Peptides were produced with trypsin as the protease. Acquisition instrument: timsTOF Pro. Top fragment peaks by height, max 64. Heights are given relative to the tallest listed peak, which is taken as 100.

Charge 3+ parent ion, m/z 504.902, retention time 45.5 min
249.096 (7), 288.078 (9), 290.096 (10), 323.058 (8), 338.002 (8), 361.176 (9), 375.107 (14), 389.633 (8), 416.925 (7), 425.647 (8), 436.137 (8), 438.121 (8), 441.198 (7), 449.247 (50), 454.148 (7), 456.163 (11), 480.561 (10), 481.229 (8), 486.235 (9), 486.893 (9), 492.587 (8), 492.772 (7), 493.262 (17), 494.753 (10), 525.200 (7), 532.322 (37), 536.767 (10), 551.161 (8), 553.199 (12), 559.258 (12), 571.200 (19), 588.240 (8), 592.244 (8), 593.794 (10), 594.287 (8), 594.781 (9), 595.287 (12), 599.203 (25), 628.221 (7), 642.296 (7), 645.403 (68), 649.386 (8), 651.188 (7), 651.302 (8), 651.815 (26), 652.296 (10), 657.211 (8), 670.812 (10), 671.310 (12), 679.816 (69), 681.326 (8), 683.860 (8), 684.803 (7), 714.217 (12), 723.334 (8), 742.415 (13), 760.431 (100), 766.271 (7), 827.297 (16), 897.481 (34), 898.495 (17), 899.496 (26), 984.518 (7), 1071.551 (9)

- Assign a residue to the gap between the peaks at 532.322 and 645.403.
  A difference of 113.081 is observed; it matches leucine or isoleucine (L/I), residue mass 113.084.

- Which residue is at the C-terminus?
  That is arginine (R).

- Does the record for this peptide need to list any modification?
  No, none.

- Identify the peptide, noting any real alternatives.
  GPGDDSSHDLMLLR
Conf.: 99%

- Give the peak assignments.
  288.078 -> internal GDD | 290.096 -> internal DSS | 425.647 -> b9-H2O++ | 449.247 -> y7++ | 532.322 -> y4 | 593.794 -> y10++ | 642.296 -> y11-H2O++ | 645.403 -> y5 | 651.302 -> y11++ | 670.812 -> y12-H2O++ | 671.310 -> y12-NH3++ | 679.816 -> y12++ | 742.415 -> y6-H2O | 760.431 -> y6 | 897.481 -> y7 | 984.518 -> y8 | 1071.551 -> y9

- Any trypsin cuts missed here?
  No.